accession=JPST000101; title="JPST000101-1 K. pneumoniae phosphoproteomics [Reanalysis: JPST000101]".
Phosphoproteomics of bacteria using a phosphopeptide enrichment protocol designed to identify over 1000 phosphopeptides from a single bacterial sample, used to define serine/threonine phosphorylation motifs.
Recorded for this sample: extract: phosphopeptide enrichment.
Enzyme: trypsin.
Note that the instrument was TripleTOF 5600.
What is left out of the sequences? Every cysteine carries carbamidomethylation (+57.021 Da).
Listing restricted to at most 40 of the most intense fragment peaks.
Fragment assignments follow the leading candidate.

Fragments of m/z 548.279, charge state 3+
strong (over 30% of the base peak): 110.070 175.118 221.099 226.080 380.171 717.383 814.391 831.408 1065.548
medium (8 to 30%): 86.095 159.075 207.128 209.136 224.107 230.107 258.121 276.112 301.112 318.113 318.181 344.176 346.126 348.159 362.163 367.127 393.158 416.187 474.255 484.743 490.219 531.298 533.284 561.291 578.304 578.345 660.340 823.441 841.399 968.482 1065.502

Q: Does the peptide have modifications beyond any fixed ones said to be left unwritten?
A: No, none.

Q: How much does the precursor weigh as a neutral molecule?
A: 1641.815 Da = 3 × (m/z − 1.00728).

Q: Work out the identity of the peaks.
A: 175.118 [y1 +R], 531.298 [y4 +WAV], 660.340 [y5 +E], 831.408 [y7 +NG], 968.482 [y8 +H], 484.743 [y8(2+)], 1065.502 [y9 +P], 380.171 [b3 +NQH], 578.304 [b5 +VV], 814.391 [y7-NH3], 226.080 [b2-NH3], 362.163 [b3-H2O], 258.121 [WA internal], 301.112 [NGE internal], 110.070 [imm. H]

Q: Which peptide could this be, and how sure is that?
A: NQHVVPHNGEWAVR (confident, 99%)

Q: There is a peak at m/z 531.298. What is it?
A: It is y4 at m/z 531.298: the last 4 residues (WAVR), charge 1+.

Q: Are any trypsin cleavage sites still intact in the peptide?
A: Zero missed sites.

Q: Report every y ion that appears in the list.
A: y1, y4, y5, y7, y8 and y9.